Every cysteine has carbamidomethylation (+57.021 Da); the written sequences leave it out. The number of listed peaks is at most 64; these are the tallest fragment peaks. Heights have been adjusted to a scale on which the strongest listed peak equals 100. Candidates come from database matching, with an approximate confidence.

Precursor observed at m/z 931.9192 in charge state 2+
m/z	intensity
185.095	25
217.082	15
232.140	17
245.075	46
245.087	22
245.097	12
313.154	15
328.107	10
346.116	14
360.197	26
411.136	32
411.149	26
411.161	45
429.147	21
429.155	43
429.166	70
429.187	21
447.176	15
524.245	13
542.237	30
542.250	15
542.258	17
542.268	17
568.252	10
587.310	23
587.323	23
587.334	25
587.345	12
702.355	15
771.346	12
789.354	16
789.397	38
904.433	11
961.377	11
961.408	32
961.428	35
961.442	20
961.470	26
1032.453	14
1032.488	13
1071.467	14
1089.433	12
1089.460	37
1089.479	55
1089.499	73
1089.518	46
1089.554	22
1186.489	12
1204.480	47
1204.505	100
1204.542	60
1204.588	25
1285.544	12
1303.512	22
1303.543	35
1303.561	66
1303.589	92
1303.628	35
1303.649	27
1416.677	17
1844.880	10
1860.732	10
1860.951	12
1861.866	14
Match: DETTIVDGAGDSDQVQGR
Confidence: 99%
Runners-up: nothing close
Formula: C73H119N23O34
Precursor mass error: -2.8 ppm
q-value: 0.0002
Protein match: Chaperonin GroEL (groL, A0A423V5M7)
Observed mass: 1861.824 Da
Order taken from the database: D1-E2, G10-D11, Q14-V15, G17-R18
Assignments: 232.140 y2, 360.197 y3, 587.323 y5, 702.355 y6, 789.397 y7, 961.428 y9, 1032.453 y10, 1089.499 y11, 1204.505 y12, 1303.589 y13, 1416.677 y14, 245.075 b2, 447.176 b4, 1071.467 y11-H2O, 1186.489 y12-H2O, 429.166 b4-H2O, 542.250 b5-H2O, 217.082 a2

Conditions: This sample is of Streptomyces globisporus origin. Digestion was done with trypsin. Which instrument? TripleTOF 5600.